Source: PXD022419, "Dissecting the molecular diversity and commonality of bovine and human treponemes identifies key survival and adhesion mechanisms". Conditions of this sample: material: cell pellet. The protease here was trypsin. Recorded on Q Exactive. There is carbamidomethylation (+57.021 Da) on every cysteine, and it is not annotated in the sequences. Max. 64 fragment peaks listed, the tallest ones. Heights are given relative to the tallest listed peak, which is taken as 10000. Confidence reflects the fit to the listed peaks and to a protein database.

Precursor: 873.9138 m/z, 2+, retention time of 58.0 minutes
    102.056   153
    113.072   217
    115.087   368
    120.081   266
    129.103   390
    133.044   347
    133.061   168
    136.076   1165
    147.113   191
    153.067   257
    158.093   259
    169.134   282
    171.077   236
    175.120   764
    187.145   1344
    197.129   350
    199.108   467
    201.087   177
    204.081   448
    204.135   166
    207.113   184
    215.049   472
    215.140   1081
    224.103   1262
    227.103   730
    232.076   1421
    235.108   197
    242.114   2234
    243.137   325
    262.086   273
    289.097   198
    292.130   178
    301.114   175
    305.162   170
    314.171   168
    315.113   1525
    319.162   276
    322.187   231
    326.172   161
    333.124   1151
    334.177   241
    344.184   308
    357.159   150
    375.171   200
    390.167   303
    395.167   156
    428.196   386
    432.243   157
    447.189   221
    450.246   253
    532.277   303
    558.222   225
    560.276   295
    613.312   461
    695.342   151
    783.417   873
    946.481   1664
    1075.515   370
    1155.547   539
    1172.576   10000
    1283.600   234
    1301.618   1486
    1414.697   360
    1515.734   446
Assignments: 175.120 = y1 +R; 322.187 = y2 +F; 450.246 = y3 +Q; 613.312 = y4 +Y; 783.417 = y6 +GL; 946.481 = y7 +Y; 1075.515 = y8 +E; 1172.576 = y9 +P; 1301.618 = y10 +E; 1414.697 = y11 +L; 232.076 = b2 +AC; 333.124 = b3 +T; 158.093 = y1-NH3; 305.162 = y2-NH3; 1155.547 = y9-NH3; 1283.600 = y10-H2O; 315.113 = b3-H2O; 428.196 = b4-H2O; 204.081 = a2; 187.145 = internal TL-CO; 197.129 = internal TL-H2O; 199.108 = internal EP-CO; 215.140 = internal TL; 227.103 = internal EP; 262.086 = internal CT; 292.130 = internal YQ; 326.172 = internal TLE-H2O; 334.177 = internal YGL; 344.184 = internal TLE; 357.159 = internal CTL-H2O; 375.171 = internal CTL; 390.167 = internal PEY; 447.189 = internal PEYG; 560.276 = internal PEYGL; 102.056 = imm. E; 120.081 = imm. F; 133.044 = imm. C(cam); 136.076 = imm. Y
Interpretation: ACTLEPEYGLYQFR
ID confidence: 99%
Could also be: none
Mods: only the fixed ones
Elemental formula: C79H115N19O24S
Explained intensity: 77%
Bonds covered: 11 of 13
Precursor neutral mass: 1745.813 Da
Order taken from the database: A1-C2, G9-L10